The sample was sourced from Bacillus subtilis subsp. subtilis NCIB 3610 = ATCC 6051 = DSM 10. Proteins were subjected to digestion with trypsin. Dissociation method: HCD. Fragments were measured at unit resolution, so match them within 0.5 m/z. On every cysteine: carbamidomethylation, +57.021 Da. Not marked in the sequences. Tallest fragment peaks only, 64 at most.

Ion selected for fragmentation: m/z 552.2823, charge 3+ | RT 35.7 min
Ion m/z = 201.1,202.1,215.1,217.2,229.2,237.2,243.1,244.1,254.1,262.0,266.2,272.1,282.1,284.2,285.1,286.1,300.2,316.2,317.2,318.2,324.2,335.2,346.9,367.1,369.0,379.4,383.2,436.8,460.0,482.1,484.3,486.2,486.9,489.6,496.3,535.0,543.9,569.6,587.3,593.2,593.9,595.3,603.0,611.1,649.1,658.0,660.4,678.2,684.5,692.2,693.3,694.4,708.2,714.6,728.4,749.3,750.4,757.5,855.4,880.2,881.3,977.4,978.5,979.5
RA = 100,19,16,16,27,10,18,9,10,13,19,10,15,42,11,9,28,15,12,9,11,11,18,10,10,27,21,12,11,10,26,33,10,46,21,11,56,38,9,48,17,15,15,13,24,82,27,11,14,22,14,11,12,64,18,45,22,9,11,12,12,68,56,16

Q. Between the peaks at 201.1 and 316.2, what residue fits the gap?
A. The step is 115.1; aspartate (D) has residue mass 115.0 and matches it.

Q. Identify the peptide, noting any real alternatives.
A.
* SLDTTCPMGPVLVHK [almost certain]

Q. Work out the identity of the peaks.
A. b2 at 201.1, y2-H2O at 266.2, y2 at 284.2, b3 at 316.2, y6++ at 346.9, y3 at 383.2, b9++ at 482.1, y9++ at 489.6, y4 at 496.3, y10++ at 569.6, y5 at 595.3, b6 at 678.2, y7 at 749.3, y7 isotope at 750.4, y9 at 977.4

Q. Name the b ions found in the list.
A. b2, b3, b6 and b9.